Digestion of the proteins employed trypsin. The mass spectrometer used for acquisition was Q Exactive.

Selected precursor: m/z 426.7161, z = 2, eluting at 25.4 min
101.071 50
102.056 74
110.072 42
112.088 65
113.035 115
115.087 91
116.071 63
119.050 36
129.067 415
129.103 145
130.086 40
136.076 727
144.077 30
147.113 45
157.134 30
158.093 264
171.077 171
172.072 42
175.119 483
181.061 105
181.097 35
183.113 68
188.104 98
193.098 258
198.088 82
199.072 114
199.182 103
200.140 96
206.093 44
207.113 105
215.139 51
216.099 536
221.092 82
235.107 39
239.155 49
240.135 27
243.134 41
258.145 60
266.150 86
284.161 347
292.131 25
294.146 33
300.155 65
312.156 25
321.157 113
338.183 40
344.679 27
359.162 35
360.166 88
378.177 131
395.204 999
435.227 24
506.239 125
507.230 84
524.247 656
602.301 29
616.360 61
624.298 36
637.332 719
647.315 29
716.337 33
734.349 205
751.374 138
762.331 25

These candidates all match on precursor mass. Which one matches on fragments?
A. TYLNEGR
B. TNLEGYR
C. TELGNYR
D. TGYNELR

(B)
How many b and y ions does each candidate match? 2 for A, 7 for B, 3 for C and 3 for D.

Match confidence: 99%
Identified fragments: 102.06 = imm(E), 112.09 = imm(R-NH3), 136.08 = imm(Y), 158.09 = y1-NH3, 175.12 = y1, 188.10 = a2, 193.10 = int. GY-CO, 198.09 = b2-H2O, 199.07 = b2-NH3, 215.14 = int. LE-CO, 216.10 = b2, 221.09 = int. GY, 243.13 = int. LE, 300.16 = int. LEG, 312.16 = b3-NH3, 321.16 = y2-NH3, 338.18 = y2, 378.18 = y3-NH3, 395.20 = y3, 506.24 = y4-H2O, 524.25 = y4, 637.33 = y5, 734.35 = y6-NH3, 751.37 = y6